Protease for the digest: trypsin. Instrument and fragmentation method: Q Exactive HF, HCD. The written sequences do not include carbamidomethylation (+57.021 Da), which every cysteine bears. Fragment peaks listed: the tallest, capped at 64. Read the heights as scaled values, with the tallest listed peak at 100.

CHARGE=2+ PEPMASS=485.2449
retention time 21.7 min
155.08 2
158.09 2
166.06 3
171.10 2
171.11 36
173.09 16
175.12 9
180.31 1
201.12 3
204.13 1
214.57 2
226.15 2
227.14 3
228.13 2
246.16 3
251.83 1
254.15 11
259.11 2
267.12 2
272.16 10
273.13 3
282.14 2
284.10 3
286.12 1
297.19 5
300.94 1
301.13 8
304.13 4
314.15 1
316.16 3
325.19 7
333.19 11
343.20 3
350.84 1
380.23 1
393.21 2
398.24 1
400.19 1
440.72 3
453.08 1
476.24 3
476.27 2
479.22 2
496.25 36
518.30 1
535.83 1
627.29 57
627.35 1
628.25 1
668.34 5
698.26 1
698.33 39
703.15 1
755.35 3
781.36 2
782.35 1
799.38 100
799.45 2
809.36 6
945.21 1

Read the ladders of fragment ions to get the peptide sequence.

The uncharged mass of the precursor at m/z 485.2449 (2+) is 968.475 Da.

y ions read from the C-terminal end; the starting point is water plus a proton (19.018):
y1 175.12: +156.10 = R
y2 246.16: +71.04 = A
y3 333.19: +87.03 = S
y4 496.25: +163.06 = Y
y5 627.29: +131.04 = M
y6 698.33: +71.04 = A
y7 799.38: +101.05 = T
Step from the last y ion to MH+: 170.10 = perhaps A + V, or G + L/I (order unknown)

b series read N-terminus first; origin at a proton (1.007):
b2 171.11: +170.10 = perhaps A + V, or G + L/I (order unknown)
b3 272.16: +101.05 = T
b4 343.20: +71.04 = A

So far the sequence reads <gap 170.10>TAMYSAR, with masses in place of the unread parts.

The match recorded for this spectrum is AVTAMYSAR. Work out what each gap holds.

AV weighs 170.106, for the gap of 170.10.
Calculated mass 968.475 Da; observed 968.475 Da.

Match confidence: near certain
Fragment ions:
y1 +R	175.12
y2 +A	246.16
y3 +S	333.19
y4 +Y	496.25
y5 +M	627.29
y5^2	314.15
y6 +A	698.33
y7 +T	799.38
y7^2	400.19
b2 +AV	171.11
b3 +T	272.16
b4 +A	343.20
y1-NH3	158.09
y3-NH3	316.16
y4-NH3	479.22
y7-H2O	781.36
y7-NH3	782.35
y8-H2O^2	440.72
b3-H2O	254.15
b4-H2O	325.19
precursor-H2O^2	476.24
internal TA-H2O	155.08
internal TA	173.09
internal VT	201.12
internal TAM-H2O	286.12
internal TAM	304.13